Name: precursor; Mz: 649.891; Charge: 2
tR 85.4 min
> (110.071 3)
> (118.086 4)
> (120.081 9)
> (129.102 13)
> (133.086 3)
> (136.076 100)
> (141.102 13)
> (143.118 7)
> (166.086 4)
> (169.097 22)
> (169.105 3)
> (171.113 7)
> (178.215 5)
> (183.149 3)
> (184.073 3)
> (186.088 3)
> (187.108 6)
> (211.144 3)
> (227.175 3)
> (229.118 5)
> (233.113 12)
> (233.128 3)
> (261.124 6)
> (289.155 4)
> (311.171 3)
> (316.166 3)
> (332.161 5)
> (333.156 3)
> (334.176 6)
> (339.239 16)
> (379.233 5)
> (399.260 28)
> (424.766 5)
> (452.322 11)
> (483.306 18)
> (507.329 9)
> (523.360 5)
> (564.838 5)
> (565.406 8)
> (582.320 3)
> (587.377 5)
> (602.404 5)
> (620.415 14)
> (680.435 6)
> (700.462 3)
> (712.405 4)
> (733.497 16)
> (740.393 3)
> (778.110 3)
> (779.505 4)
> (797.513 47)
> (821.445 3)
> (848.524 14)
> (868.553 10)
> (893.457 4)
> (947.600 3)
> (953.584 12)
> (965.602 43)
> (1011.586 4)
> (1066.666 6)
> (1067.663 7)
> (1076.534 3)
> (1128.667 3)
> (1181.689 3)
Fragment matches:
118.086,y1
233.113,y2
587.377,y5
700.462,y6
797.513,y7
399.260,y7(2+)
868.553,y8
965.602,y9
483.306,y9(2+)
1128.667,y10
564.838,y10(2+)
171.113,b2
334.176,b3
712.405,b7
953.584,b9
1066.666,b10
1181.689,b11
779.505,y7-H2O
947.600,y9-H2O
316.166,b3-H2O
143.118,a2
141.102,int. PA-CO
169.097,int. PA
183.149,int. PL-CO
211.144,int. PL
227.175,int. II
229.118,int. ID
233.128,int. YP-CO
261.124,int. YP
332.161,int. YPA
339.239,int. PLK
379.233,int. PAPL
452.322,int. PLKI
507.329,int. PAPLK
565.406,int. PLKII
620.415,int. PAPLKI
680.435,int. PLKIID
136.076,immonium Y
1067.663,b10+i
Match: GLYPAPLKIIDV
Confidence: very high
Mods: none
Chemical formula: C63H103N13O16
Matched intensity: 78%
Bonds covered: 9 of 11
Protein: Trifunctional enzyme subunit alpha, mitochondrial (HADHA, P40939)
Residues: 296-307
Observed mass: 1297.767 Da

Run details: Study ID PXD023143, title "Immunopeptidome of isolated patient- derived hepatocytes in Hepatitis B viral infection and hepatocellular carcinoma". Sample origin: Homo sapiens. The sample: extract: HLA-I bound peptides (immunoprecipitation). Digestion protocol: none (no protease). Mass spectrometer: Orbitrap Fusion Lumos. Fragmentation method: HCD.